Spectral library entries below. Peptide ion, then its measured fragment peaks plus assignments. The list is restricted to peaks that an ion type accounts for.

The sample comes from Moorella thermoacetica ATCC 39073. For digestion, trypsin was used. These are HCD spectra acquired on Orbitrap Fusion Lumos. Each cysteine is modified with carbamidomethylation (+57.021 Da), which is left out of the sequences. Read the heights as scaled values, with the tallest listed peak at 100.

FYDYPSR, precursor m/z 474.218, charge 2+
* 158.0928 -> 100 = y1-17
* 522.2682 -> 16 = y4
* 637.2959 -> 15 = y5
* 120.0812 -> 12 = imm. F
* 283.1445 -> 10 = a2
* 136.0761 -> 10 = imm. Y
* 800.3575 -> 6 = y6
* 359.2049 -> 4 = y3
* 175.1194 -> 4 = y1
P(correct): 99%

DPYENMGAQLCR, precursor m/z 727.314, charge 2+
* 949.4356 -> 100 = y8
* 704.3520 -> 86 = y6
* 1078.4777 -> 77 = y9
* 136.0760 -> 65 = imm. Y
* 835.3919 -> 45 = y7
* 1241.5413 -> 41 = y10
* 185.0923 -> 32 = a2
* 213.0872 -> 31 = b2
* 376.1508 -> 22 = b3
* 233.1286 -> 17 = PY-28 internal
* 505.1950 -> 17 = b4
* 647.3282 -> 16 = y5
* 576.2927 -> 14 = y4
* 448.2333 -> 13 = y3
* 335.1496 -> 12 = y2
* 1060.4626 -> 12 = y9-18
* 358.1409 -> 12 = b3-18
* 175.1193 -> 12 = y1
* 932.4056 -> 11 = y8-17
* 261.1237 -> 10 = PY internal
* 619.2375 -> 10 = b5
* 390.1675 -> 10 = PYE internal
* 293.1135 -> 7 = YE internal
* 265.1181 -> 6 = YE-28 internal
* 318.1234 -> 6 = y2-17
* 1224.5220 -> 5 = y10-17
* 407.1584 -> 5 = YEN internal
* 559.2629 -> 4 = y4-17
* 669.8005 -> 4 = y11^2+
* 431.2069 -> 4 = y3-17
* 602.2086 -> 4 = b5-17
* 477.1985 -> 4 = a4
* 750.2766 -> 4 = b6
* 687.3243 -> 4 = y6-17
* 487.1837 -> 3 = b4-18
* 244.0916 -> 3 = EN internal
* 661.2864 -> 3 = y11-17^2+
* 504.2089 -> 3 = PYEN internal
* 818.3627 -> 2 = y7-17
* 246.0904 -> 2 = NM internal
* 257.1238 -> 2 = GAQ internal
P(correct): 99%

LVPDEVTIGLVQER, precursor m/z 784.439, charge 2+
* 915.5267 -> 100 = y8
* 701.3951 -> 83 = y6
* 342.1298 -> 58 = PDE internal
* 1355.7177 -> 46 = y12
* 814.4785 -> 43 = y7
* 1014.5953 -> 29 = y9
* 213.0872 -> 28 = PD internal
* 1143.6382 -> 24 = y10
* 441.1984 -> 24 = VPDE internal
* 1258.6663 -> 23 = y11
* 185.1651 -> 20 = a2
* 341.2185 -> 13 = LVQ internal
* 175.1194 -> 13 = y1
* 531.2880 -> 12 = y4
* 398.2408 -> 11 = GLVQ internal
* 542.2452 -> 10 = PDEVT internal
* 678.3630 -> 9 = y12^2+
* 644.3740 -> 9 = y5
* 432.2204 -> 8 = y3
* 185.0921 -> 8 = PD-28 internal
* 213.1607 -> 5 = b2
* 344.1447 -> 4 = DEV internal
* 514.2585 -> 3 = y4-17
* 669.3593 -> 3 = y12-18^2+
* 201.1233 -> 3 = VT internal
* 1125.6324 -> 3 = y10-18
* 415.1937 -> 3 = y3-17
* 1240.6564 -> 3 = y11-18
* 304.1615 -> 3 = y2
* 245.0770 -> 2 = DE internal
* 898.4973 -> 2 = y8-17
* 229.1180 -> 2 = EV internal
* 684.3680 -> 2 = y6-17
* 554.2850 -> 2 = b5
P(correct): 99%

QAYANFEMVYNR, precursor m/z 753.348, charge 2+
* 1143.5260 -> 100 = y9
* 1306.5908 -> 97 = y10
* 1072.4891 -> 96 = y8
* 136.0760 -> 81 = imm. Y
* 811.3776 -> 78 = y6
* 958.4462 -> 76 = y7
* 744.3409 -> 70 = precursor-18^2+
* 682.3361 -> 61 = y5
* 452.2256 -> 45 = y3
* 346.1396 -> 42 = b3-17
* 182.0926 -> 40 = b2-18
* 200.1033 -> 36 = b2
* 172.1084 -> 33 = a2
* 363.1664 -> 28 = b3
* 551.2954 -> 27 = y4
* 175.1197 -> 25 = y1
* 1055.4619 -> 21 = y8-17
* 678.2877 -> 20 = b6-17
* 345.1559 -> 19 = b3-18
* 417.1779 -> 19 = b4-17
* 1377.6173 -> 17 = y11
* 1126.4922 -> 13 = y9-17
* 349.1508 -> 12 = YAN internal
* 531.2194 -> 11 = b5-17
* 289.1624 -> 10 = y2
* 416.1940 -> 10 = b4-18
* 235.1080 -> 10 = AY internal
* 207.1136 -> 9 = AY-28 internal
* 793.3620 -> 9 = y6-18
* 120.0810 -> 8 = imm. F
* 183.0757 -> 8 = b2-17
* 435.1982 -> 8 = y3-17
* 186.0870 -> 8 = AN internal
* 1289.5597 -> 7 = y10-17
P(correct): 99%